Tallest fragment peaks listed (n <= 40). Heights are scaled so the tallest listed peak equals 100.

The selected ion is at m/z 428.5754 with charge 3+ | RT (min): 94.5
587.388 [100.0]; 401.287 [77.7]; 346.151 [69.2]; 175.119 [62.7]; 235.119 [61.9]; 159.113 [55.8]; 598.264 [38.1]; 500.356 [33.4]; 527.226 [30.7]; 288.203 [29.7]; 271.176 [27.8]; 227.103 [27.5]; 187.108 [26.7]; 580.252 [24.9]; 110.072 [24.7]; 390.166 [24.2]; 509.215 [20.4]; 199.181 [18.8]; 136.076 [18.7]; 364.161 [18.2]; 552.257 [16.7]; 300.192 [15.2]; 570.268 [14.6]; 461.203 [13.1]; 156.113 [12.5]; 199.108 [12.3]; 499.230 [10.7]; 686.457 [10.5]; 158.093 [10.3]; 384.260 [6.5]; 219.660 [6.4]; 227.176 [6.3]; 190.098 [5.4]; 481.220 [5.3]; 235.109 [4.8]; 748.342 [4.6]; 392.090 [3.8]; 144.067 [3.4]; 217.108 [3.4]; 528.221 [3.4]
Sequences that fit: {"HPEYAVSVLLR": "99%"}
PTMs: none
Molecular formula: C59H94N16O16
Share of listed intensity explained: 94%
Bond coverage: 9 of 10
Source protein: Albumin (ALB, P02769)
Residues: 361-371
Observed mass: 1282.704 Da
What each peak is:
110.072 imm(H)
136.076 imm(Y)
158.093 y1-NH3
159.113 int. VS-CO
175.119 y1
187.108 int. VS
199.108 int. PE-CO
199.181 int. LL-CO
217.108 b2-H2O
227.103 int. PE
227.176 int. LL
235.109 int. YA
235.119 b2
271.176 y2-NH3
288.203 y2
300.192 int. SVL
346.151 b3-H2O
364.161 b3
384.260 y3-NH3
390.166 int. PEY
401.287 y3
461.203 int. PEYA
499.230 a4
500.356 y4
509.215 b4-H2O
527.226 b4
570.268 a5
580.252 b5-H2O
587.388 y5
598.264 b5
686.457 y6

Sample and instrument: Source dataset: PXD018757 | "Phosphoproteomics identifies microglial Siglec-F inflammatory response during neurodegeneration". This sample is of Mus musculus origin. The sample: method: TMT labelled, phosphopeptide enrichment, LC-MS/MS. Peptides were generated by digestion with trypsin. Fragmentation by HCD.